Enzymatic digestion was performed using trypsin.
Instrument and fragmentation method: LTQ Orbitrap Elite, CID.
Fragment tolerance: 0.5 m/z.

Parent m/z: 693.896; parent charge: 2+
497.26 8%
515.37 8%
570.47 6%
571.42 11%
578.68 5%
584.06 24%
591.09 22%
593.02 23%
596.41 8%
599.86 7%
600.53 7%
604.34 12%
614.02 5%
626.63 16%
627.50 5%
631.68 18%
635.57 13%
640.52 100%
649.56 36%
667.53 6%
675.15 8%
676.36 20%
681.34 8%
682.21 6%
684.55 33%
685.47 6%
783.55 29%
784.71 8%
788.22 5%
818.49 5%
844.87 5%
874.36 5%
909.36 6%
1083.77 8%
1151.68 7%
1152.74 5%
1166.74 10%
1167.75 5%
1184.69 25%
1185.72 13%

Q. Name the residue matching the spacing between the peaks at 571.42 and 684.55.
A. A residue mass of 113.08, that of leucine or isoleucine (L/I), matches the observed gap of 113.13.

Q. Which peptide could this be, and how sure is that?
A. {"KTIDLLVDNATIA": "99%"}

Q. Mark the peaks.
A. 571.42 (b5); 593.02 (b11++); 604.34 (y6); 640.52 (b12-H2O++); 649.56 (b12++); 667.53 (b6-NH3); 684.55 (b6); 783.55 (b7); 784.71 (b7 isotope); 1083.77 (b10); 1166.74 (b11-H2O); 1184.69 (b11); 1185.72 (b11 isotope)